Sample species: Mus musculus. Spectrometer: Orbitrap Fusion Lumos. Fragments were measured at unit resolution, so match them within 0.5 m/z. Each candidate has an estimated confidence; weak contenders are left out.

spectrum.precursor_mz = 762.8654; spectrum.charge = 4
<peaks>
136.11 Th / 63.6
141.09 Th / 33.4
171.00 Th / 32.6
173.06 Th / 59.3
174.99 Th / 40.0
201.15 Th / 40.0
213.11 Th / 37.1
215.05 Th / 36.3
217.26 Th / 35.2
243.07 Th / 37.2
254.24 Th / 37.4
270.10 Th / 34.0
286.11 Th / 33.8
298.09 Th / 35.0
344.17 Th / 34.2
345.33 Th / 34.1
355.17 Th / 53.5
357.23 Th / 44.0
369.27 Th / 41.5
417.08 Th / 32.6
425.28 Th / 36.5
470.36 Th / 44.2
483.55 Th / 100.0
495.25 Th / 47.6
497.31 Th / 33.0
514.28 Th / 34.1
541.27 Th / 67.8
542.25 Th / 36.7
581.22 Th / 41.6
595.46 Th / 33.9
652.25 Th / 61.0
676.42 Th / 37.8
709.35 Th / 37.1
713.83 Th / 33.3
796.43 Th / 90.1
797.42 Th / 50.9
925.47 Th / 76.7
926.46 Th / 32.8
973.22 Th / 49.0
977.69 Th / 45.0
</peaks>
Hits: unknown